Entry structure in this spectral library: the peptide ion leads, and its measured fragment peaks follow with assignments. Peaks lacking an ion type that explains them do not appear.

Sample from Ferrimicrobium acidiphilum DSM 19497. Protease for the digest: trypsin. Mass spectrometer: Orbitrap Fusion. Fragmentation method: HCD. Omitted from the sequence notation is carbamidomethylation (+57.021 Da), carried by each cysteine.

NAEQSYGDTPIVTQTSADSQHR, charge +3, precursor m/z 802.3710
158.092; 20 = a2
169.061; 5 = b2-NH3
175.119; 7 = y1
186.087; 41 = b2
240.098; 11 = internal EQ-H2O
258.109; 11 = internal EQ
298.103; 8 = b3-NH3
312.178; 7 = y2
315.130; 41 = b3
426.162; 6 = b4-NH3
443.189; 13 = b4
512.210; 7 = b5-H2O
527.269; 18 = y4
530.219; 14 = b5
565.765; 15 = y10²⁺
615.297; 11 = y11²⁺
642.296; 13 = y5
713.334; 14 = y6
720.366; 64 = y13²⁺
770.891; 34 = y14²⁺
800.365; 34 = y7
828.405; 14 = y15²⁺
847.909; 10 = y16-H2O²⁺
848.409; 13 = y16-NH3²⁺
856.915; 95 = y16²⁺
901.413; 45 = y8
929.939; 8 = y17-NH3²⁺
938.445; 57 = y17²⁺
938.946; 79 = y17²⁺+i
966.379; 10 = b9
972.956; 12 = y18-H2O²⁺
973.453; 17 = y18-NH3²⁺
981.962; 100 = y18²⁺
1029.471; 29 = y9
1036.983; 15 = y19-H2O²⁺
1037.482; 51 = y19-NH3²⁺
1045.989; 35 = y19²⁺
1046.492; 58 = y19²⁺+i
1101.504; 8 = y20-H2O²⁺
1102.006; 12 = y20-NH3²⁺
1110.512; 19 = y20²⁺
1111.012; 31 = y20²⁺+i
1130.518; 80 = y10
1176.525; 6 = b11
1229.584; 38 = y11
1342.668; 6 = y12
1439.718; 36 = y13
Confidence: 99%